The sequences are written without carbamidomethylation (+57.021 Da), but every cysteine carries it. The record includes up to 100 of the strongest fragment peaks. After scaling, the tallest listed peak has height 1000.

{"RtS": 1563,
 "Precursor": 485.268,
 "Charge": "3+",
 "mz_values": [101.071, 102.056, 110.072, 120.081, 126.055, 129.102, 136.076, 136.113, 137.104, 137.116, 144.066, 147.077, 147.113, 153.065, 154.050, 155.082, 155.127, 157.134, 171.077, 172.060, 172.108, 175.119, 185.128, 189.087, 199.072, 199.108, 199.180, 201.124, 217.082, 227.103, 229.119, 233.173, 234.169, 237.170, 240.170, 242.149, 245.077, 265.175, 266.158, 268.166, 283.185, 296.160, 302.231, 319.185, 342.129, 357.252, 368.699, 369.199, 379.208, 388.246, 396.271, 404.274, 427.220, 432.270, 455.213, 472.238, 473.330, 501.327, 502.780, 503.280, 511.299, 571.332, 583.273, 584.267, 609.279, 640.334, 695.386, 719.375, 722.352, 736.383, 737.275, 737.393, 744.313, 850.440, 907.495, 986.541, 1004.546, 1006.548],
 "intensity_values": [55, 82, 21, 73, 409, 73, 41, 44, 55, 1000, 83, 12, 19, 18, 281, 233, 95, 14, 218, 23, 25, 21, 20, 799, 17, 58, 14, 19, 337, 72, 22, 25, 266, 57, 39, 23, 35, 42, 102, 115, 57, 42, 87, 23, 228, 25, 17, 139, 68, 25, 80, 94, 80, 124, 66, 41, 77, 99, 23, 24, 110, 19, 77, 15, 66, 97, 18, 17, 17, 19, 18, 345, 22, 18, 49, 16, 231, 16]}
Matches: {"SEPK(+8)PGLPEDLQK(+8)": "confident, 99%"}
PTMs: a heavy SILAC label on K4 and a heavy SILAC label on K13 | Calculated monoisotopic mass: 1452.7795 Da | Matched intensity: 59% | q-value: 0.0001 | Protein match: Protein CMSS1 (CMSS1, Q9BQ75) | Taxon: Homo sapiens
Marked peaks: 155.13 [y1+ +K(+8)], 283.19 [y2+ +Q], 396.27 [y3+ +L], 511.30 [y4+ +D], 640.33 [y5+ +E], 737.39 [y6+ +P], 369.20 [y6++], 907.50 [y8+ +GL], 1004.55 [y9+ +P], 502.78 [y9++], 217.08 [b2+ +SE], 137.12 [y1-H2O+], 265.18 [y2-H2O+], 266.16 [y2-NH3+], 719.38 [y6-H2O+], 986.54 [y9-H2O+], 199.07 [b2-H2O+], 189.09 [a2+], 268.17 [internal-PGL], 342.13 [internal-PED], 388.25 [internal-PK(+8)PG], 404.27 [internal-K(+8)PGL], 455.21 [internal-LPED], 501.33 [internal-PK(+8)PGL], 583.27 [internal-PEDLQ], 101.07 [Q immonium], 102.06 [E immonium], 503.28 [y9++ isotope]

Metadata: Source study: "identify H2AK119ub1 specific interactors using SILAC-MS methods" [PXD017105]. The sample derives from Homo sapiens. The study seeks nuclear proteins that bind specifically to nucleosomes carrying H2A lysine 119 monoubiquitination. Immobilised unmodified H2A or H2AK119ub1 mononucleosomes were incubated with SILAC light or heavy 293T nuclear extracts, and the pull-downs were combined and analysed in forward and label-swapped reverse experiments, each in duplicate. enzyme=trypsin. The fragmentation method was HCD, and the measurements were made on Q Exactive.